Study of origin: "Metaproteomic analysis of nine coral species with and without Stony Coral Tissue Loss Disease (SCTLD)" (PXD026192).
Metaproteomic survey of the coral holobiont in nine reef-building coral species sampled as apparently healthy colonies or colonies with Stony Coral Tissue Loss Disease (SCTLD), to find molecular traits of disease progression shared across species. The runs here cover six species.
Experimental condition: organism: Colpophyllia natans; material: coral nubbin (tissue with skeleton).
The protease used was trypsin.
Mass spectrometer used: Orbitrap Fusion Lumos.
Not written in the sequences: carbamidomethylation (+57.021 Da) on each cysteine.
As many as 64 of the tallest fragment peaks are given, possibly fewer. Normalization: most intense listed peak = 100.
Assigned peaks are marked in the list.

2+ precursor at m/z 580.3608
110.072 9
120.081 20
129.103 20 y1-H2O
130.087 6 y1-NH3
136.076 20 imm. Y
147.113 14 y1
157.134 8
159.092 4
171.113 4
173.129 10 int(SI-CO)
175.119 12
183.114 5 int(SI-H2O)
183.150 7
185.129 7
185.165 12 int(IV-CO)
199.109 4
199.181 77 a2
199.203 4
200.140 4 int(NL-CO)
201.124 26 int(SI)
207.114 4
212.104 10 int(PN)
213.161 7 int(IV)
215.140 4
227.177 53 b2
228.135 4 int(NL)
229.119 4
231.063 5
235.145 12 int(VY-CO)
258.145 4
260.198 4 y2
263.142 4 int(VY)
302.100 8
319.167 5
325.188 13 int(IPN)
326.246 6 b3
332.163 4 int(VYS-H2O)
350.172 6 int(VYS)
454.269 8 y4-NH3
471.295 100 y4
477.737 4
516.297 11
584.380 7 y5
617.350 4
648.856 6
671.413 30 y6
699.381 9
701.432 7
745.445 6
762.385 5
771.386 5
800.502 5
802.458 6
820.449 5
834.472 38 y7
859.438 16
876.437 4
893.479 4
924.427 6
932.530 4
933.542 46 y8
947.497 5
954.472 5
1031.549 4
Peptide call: LIVYSIPNLK
Confidence: confident, 99%
PTMs: none | Elemental formula: C56H94N12O14 | Calculated monoisotopic mass: 1158.7012 Da | Precursor mass error: +5.0 ppm | Intensity explained: 70% | Backbone bonds with an ion: 7 of 9 | Residues whose order the peaks leave open: P7-N8